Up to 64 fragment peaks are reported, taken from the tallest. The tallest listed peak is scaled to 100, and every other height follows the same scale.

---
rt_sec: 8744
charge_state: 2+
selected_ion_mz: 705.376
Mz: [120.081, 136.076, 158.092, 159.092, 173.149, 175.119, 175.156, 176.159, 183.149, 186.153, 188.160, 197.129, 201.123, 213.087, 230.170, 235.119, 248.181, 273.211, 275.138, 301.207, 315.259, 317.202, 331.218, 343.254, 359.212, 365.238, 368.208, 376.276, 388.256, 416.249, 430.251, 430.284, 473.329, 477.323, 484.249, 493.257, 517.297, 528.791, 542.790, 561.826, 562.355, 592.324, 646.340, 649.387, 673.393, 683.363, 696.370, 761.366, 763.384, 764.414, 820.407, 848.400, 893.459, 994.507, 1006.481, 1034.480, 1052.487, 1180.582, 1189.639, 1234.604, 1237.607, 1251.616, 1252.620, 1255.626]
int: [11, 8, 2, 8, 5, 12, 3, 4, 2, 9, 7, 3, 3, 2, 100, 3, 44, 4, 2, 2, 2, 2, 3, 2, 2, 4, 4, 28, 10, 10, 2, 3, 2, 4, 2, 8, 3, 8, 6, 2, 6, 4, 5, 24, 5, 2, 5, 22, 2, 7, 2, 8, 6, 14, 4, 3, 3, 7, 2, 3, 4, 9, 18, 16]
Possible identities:
1. [+229.1629]-WTEDSWK[+229.1629] (confident)
Elemental formula: C60[13C]8H98N12[15N]2O18
Calculated monoisotopic mass: 1408.7393 Da
Share of listed intensity explained: 51%
Cleavages seen: 6 of 6
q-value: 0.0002
Species: Homo sapiens
What each peak is: tag ion 230.17, y1 376.28, y3 649.39, b4 761.37, y6 994.51, b1 416.25, a1 388.26, b5 848.40, immonium W 159.09, y4 764.41, y5 893.46, y2 562.36, b3 646.34, precursor-H2O²⁺ 696.37, a6 1006.48, b6 1034.48, b2 517.30, a5 820.41

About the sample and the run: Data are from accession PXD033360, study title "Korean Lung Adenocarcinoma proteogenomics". The sample was prepared from Homo sapiens. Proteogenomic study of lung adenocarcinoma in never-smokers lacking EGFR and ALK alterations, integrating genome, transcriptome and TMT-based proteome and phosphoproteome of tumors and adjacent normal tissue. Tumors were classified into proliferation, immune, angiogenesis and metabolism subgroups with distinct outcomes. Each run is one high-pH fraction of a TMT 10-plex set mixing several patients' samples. Sample conditions: material: lung tissue; clinical group: never-smoker lung adenocarcinoma without EGFR or ALK alteration; extract: tryptic peptides, high-pH reversed-phase fraction, global proteome; fraction: 21. Proteins were subjected to digestion with trypsin. Measured on Q Exactive (HCD).